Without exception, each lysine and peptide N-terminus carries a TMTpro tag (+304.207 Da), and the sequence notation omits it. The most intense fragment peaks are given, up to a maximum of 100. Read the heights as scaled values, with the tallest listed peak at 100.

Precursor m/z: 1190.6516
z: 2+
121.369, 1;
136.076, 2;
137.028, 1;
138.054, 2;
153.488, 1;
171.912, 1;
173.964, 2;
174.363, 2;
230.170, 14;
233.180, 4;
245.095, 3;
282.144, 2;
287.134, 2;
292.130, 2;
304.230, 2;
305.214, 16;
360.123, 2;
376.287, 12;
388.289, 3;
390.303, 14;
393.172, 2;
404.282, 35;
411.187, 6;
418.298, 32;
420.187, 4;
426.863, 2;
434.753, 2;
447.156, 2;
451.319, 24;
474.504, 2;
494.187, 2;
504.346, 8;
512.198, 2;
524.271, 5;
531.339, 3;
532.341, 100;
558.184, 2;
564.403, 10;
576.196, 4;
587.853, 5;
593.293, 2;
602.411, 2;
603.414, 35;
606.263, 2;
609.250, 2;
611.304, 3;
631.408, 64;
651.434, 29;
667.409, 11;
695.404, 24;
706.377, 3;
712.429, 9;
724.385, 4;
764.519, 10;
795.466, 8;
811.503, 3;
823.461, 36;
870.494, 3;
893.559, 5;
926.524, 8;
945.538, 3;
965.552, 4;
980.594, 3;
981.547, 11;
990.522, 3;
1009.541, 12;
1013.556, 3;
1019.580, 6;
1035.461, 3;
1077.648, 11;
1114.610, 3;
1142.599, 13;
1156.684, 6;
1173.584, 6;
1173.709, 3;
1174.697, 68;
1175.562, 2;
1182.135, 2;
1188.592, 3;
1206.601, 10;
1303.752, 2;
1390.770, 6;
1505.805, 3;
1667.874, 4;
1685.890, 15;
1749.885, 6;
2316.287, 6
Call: INVPM(+15.99)DSEPPSEISLK
Chance of being right: 85%
Runners-up: INVP(+15.99)MDSEPPSEISLK (10%)
Positional isomers that this scan does not fully resolve.
Mass error: +1.4 ppm | Intensity explained: 67% | Source protein: Coatomer subunit beta (Copb1, Q9JIF7) | Position in protein: 12-27 | Stretches of unproven order: P4-M5
What each peak is (first sequence): 245.095 [internal PM(+15.99)], 282.144 [internal PPS], 305.214 [cleaved tag], 360.123 [internal PM(+15.99)D], 390.303 [a1], 411.187 [internal SEPP], 418.298 [b1], 447.156 [internal PM(+15.99)DS], 451.319 [y1], 504.346 [a2], 524.271 [internal PPSEI], 532.341 [b2], 564.403 [y2], 576.196 [internal PM(+15.99)DSE], 587.853 [y8^2+], 603.414 [a3], 611.304 [internal PPSEIS], 631.408 [b3], 651.434 [y3], 764.519 [y4], 811.503 [b5-64], 893.559 [y5], 926.524 [b6-64], 980.594 [y6], 990.522 [b6], 1013.556 [b7-64], 1077.648 [y7], 1142.599 [b8-64], 1156.684 [y8-18], 1174.697 [y8], 1182.135 [prec-17^2+], 1188.592 [b8-18], 1206.601 [b8], 1303.752 [y9], 1390.770 [y10], 1505.805 [y11], 1685.890 [y13-64], 1749.885 [y13]

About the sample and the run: Organism: Mus musculus. Conditions of this sample: strain: C57BL/6J; genotype: wild type; mixed in run: ages 6, 15, 24 and 30 months. Digestion was done with trypsin. The measurements were made on Orbitrap Fusion Lumos.